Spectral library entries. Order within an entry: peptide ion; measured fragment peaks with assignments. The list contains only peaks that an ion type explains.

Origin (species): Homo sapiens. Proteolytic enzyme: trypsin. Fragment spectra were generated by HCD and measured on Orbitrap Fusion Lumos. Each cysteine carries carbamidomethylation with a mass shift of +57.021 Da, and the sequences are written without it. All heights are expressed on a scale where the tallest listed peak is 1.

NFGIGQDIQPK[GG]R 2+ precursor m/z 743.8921
1225.664|0.362 y10,1168.640|0.168 y9,1055.560|1.000 y8,998.537|0.147 y7,870.479|0.247 y6
755.449|0.287 y5,735.381|0.090 parent-NH3²⁺,642.370|0.191 y4,514.311|0.535 y3,497.289|0.096 y3-NH3
319.140|0.425 b3,262.119|0.414 b2,234.123|0.224 a2,175.120|0.104 y1
Match confidence: 0.99